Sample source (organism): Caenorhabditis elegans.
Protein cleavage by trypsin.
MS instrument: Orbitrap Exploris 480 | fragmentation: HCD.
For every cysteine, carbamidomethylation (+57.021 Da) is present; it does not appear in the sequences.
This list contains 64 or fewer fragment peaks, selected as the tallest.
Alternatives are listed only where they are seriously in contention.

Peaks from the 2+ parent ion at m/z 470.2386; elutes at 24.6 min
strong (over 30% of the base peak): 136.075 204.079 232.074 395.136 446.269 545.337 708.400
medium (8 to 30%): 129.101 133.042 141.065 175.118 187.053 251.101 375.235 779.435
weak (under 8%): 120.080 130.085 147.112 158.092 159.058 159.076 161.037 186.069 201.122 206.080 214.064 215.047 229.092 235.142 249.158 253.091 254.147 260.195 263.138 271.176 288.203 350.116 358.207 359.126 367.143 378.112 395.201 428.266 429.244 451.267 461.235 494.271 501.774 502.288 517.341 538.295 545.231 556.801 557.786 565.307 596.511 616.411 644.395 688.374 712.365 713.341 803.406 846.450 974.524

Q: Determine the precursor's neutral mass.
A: Mass (neutral) 938.463 Da, computed as (m/z − 1.00728) × 2.

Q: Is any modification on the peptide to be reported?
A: Modifications to report: none.

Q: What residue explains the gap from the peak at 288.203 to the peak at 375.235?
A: They sit 87.032 apart, and that matches serine (S) (residue mass 87.032).

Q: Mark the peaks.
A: 175.118 = y1 | 288.203 = y2 | 375.235 = y3 | 446.269 = y4 | 545.337 = y5 | 708.400 = y6 | 779.435 = y7 | 232.074 = b2 | 395.136 = b3 | 158.092 = y1-17 | 271.176 = y2-17 | 358.207 = y3-17 | 429.244 = y4-17 | 214.064 = b2-18 | 133.042 = a1 | 204.079 = a2 | 367.143 = a3 | 461.235 = prec-18^2+ | 141.065 = internal-AS-18 | 159.076 = internal-AS | 201.122 = internal-SL | 235.142 = internal-YV-28 | 263.138 = internal-YV | 136.075 = immonium Y

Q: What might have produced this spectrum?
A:
#1 CAYVASLR - 0.99

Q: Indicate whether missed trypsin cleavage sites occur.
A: No missed cleavages.

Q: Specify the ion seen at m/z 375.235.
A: The annotation at m/z 375.235 is y3, which stands for the last 3 residues (SLR), charge 1+.

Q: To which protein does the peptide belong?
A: Phosphoacetylglucosamine mutase (pgm-3, Q19680), residues 51 to 58.

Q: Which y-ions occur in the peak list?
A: y1, y2, y3, y4, y5, y6 and y7.